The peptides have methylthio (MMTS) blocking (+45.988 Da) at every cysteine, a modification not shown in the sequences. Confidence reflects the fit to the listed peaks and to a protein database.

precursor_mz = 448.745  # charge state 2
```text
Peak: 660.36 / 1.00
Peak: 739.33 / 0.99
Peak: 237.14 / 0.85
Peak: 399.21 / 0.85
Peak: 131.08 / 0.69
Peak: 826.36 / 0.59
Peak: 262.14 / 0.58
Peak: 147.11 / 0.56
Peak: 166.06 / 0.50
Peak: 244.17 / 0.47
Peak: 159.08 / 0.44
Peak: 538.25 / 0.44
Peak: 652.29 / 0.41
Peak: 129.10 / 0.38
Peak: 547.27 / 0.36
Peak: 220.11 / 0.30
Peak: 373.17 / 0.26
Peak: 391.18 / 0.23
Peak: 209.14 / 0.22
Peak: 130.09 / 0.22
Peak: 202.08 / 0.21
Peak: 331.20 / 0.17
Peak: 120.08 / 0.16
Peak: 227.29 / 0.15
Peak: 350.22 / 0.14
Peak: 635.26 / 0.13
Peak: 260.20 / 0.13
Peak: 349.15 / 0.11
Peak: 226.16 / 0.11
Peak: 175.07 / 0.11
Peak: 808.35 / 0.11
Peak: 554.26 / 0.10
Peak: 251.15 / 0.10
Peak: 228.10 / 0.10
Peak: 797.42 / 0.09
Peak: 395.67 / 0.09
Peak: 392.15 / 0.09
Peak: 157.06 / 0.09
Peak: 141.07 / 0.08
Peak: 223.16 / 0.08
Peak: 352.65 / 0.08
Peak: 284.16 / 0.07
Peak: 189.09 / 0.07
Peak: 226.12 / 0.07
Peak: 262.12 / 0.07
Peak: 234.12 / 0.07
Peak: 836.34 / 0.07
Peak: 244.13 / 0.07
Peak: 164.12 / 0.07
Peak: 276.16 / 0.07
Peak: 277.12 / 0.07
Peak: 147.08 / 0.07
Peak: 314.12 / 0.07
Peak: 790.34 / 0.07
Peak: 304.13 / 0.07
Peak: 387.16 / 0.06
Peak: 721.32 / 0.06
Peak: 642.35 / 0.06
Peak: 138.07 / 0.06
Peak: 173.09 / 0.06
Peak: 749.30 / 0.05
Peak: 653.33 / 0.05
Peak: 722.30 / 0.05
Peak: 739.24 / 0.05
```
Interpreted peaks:
129.10 → y1-H2O
130.09 → y1-NH3
147.11 → y1
209.14 → a2
226.16 → y2-H2O
237.14 → b2
244.17 → y2
331.20 → y3
350.22 → b3
399.21 → y7^2+
547.27 → y5
642.35 → y6-H2O
653.33 → b6
660.36 → y6
797.42 → y7
Proposed peptide: VHLSESPK
Chance of being right: 99%
Could also be: none found
Modifications: none
Theoretical neutral mass: 895.4763 Da
Intensity explained: 39%
Backbone bonds with an ion: 6 of 7
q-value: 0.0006
Neutral mass: 895.475 Da
Stretches of unproven order: S4-E5

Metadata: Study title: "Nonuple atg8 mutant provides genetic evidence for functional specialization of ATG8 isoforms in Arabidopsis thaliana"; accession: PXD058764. This one is from Arabidopsis thaliana. Sample details: strain: Col-0; material: seedlings, 7-day-old; extract: streptavidin pull-down of biotinylated proteins, on-bead trypsin digest. The proteins underwent trypsin digestion. Spectra were recorded on Orbitrap Exploris 480 using HCD fragmentation.